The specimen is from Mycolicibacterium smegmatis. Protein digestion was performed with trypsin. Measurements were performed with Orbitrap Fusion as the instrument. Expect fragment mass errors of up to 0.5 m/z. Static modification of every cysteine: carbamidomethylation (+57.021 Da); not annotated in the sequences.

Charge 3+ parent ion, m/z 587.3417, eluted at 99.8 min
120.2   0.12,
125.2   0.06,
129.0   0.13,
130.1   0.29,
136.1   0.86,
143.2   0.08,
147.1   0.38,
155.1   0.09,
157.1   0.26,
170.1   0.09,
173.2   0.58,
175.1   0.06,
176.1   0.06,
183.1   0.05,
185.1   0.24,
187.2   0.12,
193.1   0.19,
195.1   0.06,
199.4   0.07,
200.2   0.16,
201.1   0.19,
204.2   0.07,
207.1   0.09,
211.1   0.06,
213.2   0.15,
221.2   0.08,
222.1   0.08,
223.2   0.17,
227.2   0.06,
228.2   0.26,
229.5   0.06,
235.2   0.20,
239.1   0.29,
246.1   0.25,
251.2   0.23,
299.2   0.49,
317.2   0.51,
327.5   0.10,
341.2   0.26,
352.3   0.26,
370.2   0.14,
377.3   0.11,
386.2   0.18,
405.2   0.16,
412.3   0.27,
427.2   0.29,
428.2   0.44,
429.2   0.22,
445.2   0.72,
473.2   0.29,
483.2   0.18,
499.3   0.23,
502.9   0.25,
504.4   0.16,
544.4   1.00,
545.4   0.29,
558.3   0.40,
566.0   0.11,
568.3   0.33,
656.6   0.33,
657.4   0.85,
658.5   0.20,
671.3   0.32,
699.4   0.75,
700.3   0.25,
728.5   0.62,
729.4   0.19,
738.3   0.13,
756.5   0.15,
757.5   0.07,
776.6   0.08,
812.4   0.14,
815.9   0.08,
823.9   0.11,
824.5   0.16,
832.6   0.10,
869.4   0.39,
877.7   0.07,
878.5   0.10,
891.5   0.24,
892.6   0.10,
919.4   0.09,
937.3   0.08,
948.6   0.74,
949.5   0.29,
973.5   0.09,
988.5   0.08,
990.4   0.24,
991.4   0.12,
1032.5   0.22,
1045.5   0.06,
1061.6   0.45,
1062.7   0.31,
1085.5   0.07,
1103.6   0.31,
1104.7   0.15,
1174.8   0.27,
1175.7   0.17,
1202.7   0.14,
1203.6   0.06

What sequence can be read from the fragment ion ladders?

A precursor at m/z 587.3417 with charge 3+ means a neutral mass of 1759.003 Da.

With water plus a proton (19.018) as the starting point, the y ladder from the C-terminus reads:
y1 147.1: +128.1 = K/Q
y2 246.1: +99.0 = V
y3 317.2: +71.1 = A
y4 445.2: +128.0 = K/Q
y5 544.4: +99.2 = V
y6 657.4: +113.0 = L/I
y7 728.5: +71.1 = A
y8 891.5: +163.0 = Y
y9 948.6: +57.1 = G
y10 1061.6: +113.0 = L/I
y11 1174.8: +113.2 = L/I
Delta (MH+ - last y): 585.2 = a gap, left open

b-ion series, N-terminus onward, starting at 1.007 (a proton):
b2 201.1: +200.1 = a gap, perhaps A + E, or L/I + S, or T + V
b ion 699.4: +498.3 = a gap, left open
b ion 812.4: +113.0 = L/I
b ion 869.4: +57.0 = G
b ion 1032.5: +163.1 = Y
b ion 1103.6: +71.1 = A

Across the two ladders, b 201.1 to the complement of y 1174.8: 385.1 = a gap, left open

What the steps support is (200.1 Da)(385.1 Da)LLGYALV(K/Q)AV(K/Q); they leave the rest open. I and L are not distinguished.

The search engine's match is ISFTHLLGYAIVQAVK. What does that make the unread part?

Gap 200.1 -> IS (200.116)
Gap 385.1 -> FTH (385.175)
Whole peptide: calculated 1759.003 Da, measured 1759.003.

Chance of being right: 99%
Explained peaks: imm F (120.2), y1-NH3 (130.1), imm Y (136.1), y1 (147.1), a2 (173.2), b2-H2O (183.1), b2 (201.1), y4^2 (223.2), y2 (246.1), y3-H2O (299.2), y3 (317.2), y4-NH3 (428.2), y4 (445.2), y5 (544.4), y5+i (545.4), a5 (558.3), y12^2 (656.6), y6 (657.4), b6 (699.4), b6+i (700.3), y7 (728.5), y7+i (729.4), b7 (812.4), y15^2 (823.9), b8 (869.4), y8 (891.5), y8+i (892.6), y9 (948.6), y9+i (949.5), b9 (1032.5), y10 (1061.6), y10+i (1062.7), b10-H2O (1085.5), b10 (1103.6), b10+i (1104.7), y11 (1174.8), y11+i (1175.7)